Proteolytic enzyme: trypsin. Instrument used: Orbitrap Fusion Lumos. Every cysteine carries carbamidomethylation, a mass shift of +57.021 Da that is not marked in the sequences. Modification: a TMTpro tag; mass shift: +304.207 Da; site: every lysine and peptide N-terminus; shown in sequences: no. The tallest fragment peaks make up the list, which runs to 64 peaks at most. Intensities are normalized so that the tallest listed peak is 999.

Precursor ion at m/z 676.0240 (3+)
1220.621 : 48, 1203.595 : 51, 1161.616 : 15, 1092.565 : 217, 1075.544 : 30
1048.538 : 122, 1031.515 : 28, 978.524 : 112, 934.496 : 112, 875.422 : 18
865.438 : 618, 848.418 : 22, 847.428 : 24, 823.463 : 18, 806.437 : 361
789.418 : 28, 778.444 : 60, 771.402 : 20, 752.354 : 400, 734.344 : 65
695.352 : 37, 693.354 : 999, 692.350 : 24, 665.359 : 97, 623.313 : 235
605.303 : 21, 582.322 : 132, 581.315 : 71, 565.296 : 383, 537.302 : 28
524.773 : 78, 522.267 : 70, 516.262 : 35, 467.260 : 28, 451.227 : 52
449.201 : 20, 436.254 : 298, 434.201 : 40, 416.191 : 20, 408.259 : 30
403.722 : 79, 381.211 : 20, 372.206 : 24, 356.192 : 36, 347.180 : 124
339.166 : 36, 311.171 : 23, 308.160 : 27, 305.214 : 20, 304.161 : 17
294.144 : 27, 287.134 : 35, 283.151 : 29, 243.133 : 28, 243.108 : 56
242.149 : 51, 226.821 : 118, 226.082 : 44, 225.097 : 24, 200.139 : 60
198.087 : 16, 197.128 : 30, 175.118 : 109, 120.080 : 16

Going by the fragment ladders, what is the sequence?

Precursor m/z 676.0240 at 3+ works out to 2025.050 Da neutral mass.

y ladder from the C-terminus, baseline water + proton = 19.018:
y1 175.118: +156.100 = R
y2 304.161: +129.043 = E
y3 451.227: +147.066 = F
y4 522.267: +71.040 = A
y5 623.313: +101.046 = T
y6 752.354: +129.041 = E
y7 865.438: +113.084 = L/I
y8 978.524: +113.086 = L/I
y9 1092.565: +114.041 = N
y10 1220.621: +128.056 = Q
Difference between MH+ and the last y ion: 805.44 = residues not identified by this step

The b-ion series, read from the N-terminus, with a start of 1.007 (one proton):
b1 436.254: +435.247 = M with the terminal +304.21
b2 565.296: +129.042 = possibly E
b3 693.354: +128.058 = Q
b4 806.437: +113.083 = L/I
b5 934.496: +128.059 = Q
b6 1048.538: +114.042 = N
b7 1161.616: +113.078 = L/I

From these steps alone: M<129.042>QLQNLLETAFER. L stands for leucine or isoleucine, which have the same mass.

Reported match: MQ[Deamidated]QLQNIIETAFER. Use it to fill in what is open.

129.042 = Q[Deamidated] (calculated 129.043)
The whole peptide comes to 2025.053 Da, against 2025.050 measured.

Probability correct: 99%
Fragment annotation:
175.118 → y1
304.161 → y2
451.227 → y3
522.267 → y4
623.313 → y5
752.354 → y6
865.438 → y7
978.524 → y8
1092.565 → y9
1220.621 → y10
436.254 → b1
565.296 → b2
693.354 → b3
806.437 → b4
934.496 → b5
1048.538 → b6
1161.616 → b7
287.134 → y2-NH3
434.201 → y3-NH3
605.303 → y5-H2O
734.344 → y6-H2O
847.428 → y7-H2O
848.418 → y7-NH3
1075.544 → y9-NH3
1203.595 → y10-NH3
789.418 → b4-NH3
1031.515 → b6-NH3
408.259 → a1
537.302 → a2
665.359 → a3
778.444 → a4
242.149 → internal QL
243.108 → internal QN
243.133 → internal IE
356.192 → internal LQN
449.201 → internal ETAF
120.080 → immonium F
305.214 → cleaved tag